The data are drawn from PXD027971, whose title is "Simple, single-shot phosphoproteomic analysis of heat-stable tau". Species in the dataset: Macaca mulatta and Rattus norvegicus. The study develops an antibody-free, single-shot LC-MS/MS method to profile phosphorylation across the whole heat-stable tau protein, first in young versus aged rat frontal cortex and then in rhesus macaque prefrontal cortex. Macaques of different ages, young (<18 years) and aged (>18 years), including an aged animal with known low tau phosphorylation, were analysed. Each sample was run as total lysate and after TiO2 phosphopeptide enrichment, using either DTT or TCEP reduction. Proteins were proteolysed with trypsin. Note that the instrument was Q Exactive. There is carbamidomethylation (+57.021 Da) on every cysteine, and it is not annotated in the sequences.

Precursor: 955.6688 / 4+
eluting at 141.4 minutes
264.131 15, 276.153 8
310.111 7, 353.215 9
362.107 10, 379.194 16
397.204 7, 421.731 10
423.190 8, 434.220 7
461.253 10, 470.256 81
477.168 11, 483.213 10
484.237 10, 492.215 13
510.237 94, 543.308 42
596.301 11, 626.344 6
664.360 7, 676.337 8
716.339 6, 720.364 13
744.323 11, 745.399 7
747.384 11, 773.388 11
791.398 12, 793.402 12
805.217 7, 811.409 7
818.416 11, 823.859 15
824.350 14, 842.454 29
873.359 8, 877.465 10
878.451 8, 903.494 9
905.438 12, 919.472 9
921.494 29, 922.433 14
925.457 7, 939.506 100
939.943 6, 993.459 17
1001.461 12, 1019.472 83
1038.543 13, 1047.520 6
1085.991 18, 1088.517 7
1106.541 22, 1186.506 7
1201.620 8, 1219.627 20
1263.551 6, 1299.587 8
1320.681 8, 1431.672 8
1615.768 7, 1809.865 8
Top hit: GHDLSPLASDILTNTS[Phospho]GS[Phospho]M[Oxidation]DEGDDYLPPTTPAVEK
Probability correct: 20%
Alternative assignments: GHDLSPLASDILTNT[Phospho]S[Phospho]GSM[Oxidation]DEGDDYLPPTTPAVEK (confidence 10%); GHDLSPLASDILTNT[Phospho]SGS[Phospho]M[Oxidation]DEGDDYLPPTTPAVEK (confidence 10%); GHDLSPLASDILTNTS[Phospho]GSM[Oxidation]DEGDDY[Phospho]LPPTTPAVEK (confidence 10%)
The doubt is over which residue is modified.
Measured neutral mass: 3818.646 Da
Peak identities, taking the likeliest candidate: {"y2": 276.15, "b3": 310.11, "int PPTT": 397.20, "y8(2+)": 421.73, "b4": 423.19, "y9-H2O(2+)": 461.25, "y9(2+)": 470.26, "int PLASD": 484.24, "b5-H2O": 492.22, "y5": 543.31, "y6-H2O": 626.34, "b7": 720.36, "y7": 745.40, "b8-H2O": 773.39, "b8": 791.40, "y8": 842.45, "y9-H2O": 921.49, "y9": 939.51, "b10": 993.46, "b11-H2O": 1088.52, "b11": 1106.54, "b12-H2O": 1201.62, "b12": 1219.63, "b13": 1320.68}